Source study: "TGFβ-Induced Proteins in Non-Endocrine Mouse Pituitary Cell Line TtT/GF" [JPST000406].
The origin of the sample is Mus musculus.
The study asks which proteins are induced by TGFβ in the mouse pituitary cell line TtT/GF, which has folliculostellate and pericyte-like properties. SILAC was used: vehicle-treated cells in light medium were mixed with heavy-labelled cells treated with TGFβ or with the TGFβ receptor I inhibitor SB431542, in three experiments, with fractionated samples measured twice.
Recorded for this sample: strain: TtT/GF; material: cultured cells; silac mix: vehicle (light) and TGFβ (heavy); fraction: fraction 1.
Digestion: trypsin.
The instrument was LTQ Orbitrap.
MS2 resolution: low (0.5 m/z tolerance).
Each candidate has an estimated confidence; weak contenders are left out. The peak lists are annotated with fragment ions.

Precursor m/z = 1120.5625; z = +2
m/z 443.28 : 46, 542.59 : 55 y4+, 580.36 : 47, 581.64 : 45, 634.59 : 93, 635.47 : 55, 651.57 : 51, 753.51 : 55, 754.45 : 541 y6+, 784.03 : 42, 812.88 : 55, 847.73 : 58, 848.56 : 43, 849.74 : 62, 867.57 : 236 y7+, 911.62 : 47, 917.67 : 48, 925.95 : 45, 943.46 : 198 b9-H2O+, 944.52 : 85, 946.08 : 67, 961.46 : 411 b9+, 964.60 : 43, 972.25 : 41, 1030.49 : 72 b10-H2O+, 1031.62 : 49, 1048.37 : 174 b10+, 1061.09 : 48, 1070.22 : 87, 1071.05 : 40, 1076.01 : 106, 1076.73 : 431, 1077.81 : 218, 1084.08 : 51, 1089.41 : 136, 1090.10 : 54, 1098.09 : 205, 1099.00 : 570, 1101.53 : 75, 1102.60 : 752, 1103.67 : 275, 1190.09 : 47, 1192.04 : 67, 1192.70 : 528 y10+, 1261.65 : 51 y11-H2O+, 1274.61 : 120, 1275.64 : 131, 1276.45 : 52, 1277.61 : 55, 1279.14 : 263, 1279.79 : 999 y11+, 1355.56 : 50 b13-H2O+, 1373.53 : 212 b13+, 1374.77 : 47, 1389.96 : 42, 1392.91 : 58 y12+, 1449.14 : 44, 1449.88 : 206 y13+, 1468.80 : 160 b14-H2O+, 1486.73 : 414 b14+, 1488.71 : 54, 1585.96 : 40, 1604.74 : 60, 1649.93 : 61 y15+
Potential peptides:
- NDVFDSLGISPDLLPDDFVR(+6): 0.90
PTMs: a heavy SILAC label on R20 | Elemental formula: C94[13C]6H152N24O34 | Calculated monoisotopic mass: 2239.1104 Da | Error: +0.0 ppm | Share of listed intensity explained: 46% | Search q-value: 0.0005 | Source protein: SUMO-activating enzyme subunit 1 (Sae1, Q9R1T2) | Species: Mus musculus | Residues whose order the peaks leave open: N1-D5, S6-L7, P11-L13, P15-D16, D17-R20